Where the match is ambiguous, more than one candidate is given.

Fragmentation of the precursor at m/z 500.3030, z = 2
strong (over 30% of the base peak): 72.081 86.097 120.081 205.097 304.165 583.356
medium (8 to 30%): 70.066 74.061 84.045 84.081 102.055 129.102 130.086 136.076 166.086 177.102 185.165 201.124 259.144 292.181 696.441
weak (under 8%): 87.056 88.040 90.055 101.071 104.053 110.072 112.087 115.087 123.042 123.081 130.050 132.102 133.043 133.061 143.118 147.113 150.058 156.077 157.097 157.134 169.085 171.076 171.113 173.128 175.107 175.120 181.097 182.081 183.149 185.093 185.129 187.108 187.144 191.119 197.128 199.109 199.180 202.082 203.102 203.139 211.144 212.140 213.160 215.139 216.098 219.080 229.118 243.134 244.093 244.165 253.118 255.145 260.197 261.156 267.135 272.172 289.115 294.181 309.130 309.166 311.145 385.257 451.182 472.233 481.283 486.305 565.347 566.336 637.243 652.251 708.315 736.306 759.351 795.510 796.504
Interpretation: GFVIPTLPR (confidence 99%)
Modifications: none
Formula: C48H78N12O11
Share of listed intensity explained: 69%
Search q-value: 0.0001
Source protein: CCT-theta (GL50803_0013500, A8BAU7)
Position in protein: 220-228
Protein's organism: Giardia intestinalis
Observed mass: 998.591 Da
Residues the ladder does not order: G1-F2
Identified fragments: 583.356 y5 | 86.097 imm. L/I | 72.081 imm. V | 304.165 b3 | 205.097 b2 | 120.081 imm. F | 70.066 imm. P | 292.181 y5++ | 177.102 a2 | 696.441 y6 | 74.061 imm. T | 185.165 internal VI-CO | 255.145 y2-NH3 | 795.510 y7 | 175.120 y1 | 486.305 y4 | 272.172 y2 | 565.347 y5-H2O | 215.139 internal TL | 566.336 y5-NH3 | 171.113 internal PT-CO | 213.160 internal VI | 183.149 internal IP-CO | 211.144 internal IP | 197.128 internal TL-H2O | 187.144 internal TL-CO | 112.087 imm. R-NH3 | 385.257 y3 | 199.109 internal PT | 181.097 internal PT-H2O

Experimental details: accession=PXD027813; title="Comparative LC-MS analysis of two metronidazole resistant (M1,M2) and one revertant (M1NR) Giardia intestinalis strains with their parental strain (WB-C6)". Taxon: Giardia lamblia ATCC 50803. The sample: material: trophozoite cells; medium: TYI-S-33; strain: WB-C6; genotype: parental, metronidazole sensitive. Peptides were generated by digestion with trypsin. MS/MS on Q Exactive Plus, fragmentation by HCD.